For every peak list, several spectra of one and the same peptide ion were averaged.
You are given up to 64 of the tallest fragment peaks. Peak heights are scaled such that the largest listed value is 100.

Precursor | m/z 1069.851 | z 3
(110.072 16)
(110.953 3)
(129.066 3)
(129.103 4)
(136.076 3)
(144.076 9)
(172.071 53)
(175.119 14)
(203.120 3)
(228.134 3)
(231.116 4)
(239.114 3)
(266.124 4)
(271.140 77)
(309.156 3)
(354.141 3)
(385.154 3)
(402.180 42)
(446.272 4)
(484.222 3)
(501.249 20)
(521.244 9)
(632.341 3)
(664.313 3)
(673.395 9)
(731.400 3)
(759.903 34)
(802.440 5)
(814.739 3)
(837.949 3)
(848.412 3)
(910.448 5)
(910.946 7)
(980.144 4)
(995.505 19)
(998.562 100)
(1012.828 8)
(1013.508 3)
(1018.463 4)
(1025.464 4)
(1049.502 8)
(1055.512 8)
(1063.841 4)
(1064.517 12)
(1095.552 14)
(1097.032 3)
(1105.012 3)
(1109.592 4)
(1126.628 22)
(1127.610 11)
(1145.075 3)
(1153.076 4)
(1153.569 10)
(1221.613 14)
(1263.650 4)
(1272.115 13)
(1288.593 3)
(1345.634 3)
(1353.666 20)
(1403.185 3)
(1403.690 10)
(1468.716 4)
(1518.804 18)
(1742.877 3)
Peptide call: QVM(+43.99)VYTHDSIGLGEDGPTHQPVEQVASLR (confidence 0.99)
PTMs: carboxylation on M3
Calculated monoisotopic mass: 3206.5302 Da
Peaks accounted for:
- y9, 998.562
- int YTH, 402.180
- y14++, 759.903
- y10, 1126.628
- y25++, 1353.666
- int VYTH, 501.249
- y19++, 995.505
- y14, 1518.804
- imm(H), 110.072
- y23++, 1221.613
- y1, 175.119
- y21++, 1095.552
- y24++, 1272.115
- y22++ iso1, 1153.569
- y26++ iso1, 1403.690
- y6, 673.395
- y17++ iso1, 910.946
- y7, 802.440
- y17++, 910.448
- int HQ, 266.124
- precursor-H2O+++, 1063.841
- y22++, 1153.076
- y10-NH3, 1109.592
- y4, 446.272
- b2, 228.134
- y26++, 1403.185
- b3-H2O, 385.154
- b4-H2O, 484.222
- imm(Y), 136.076
- y11++, 632.341
- int TH, 239.114
- int THD, 354.141
- y13++, 731.400

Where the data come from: The sample derives from Escherichia coli. The spectra were recorded with HCD fragmentation.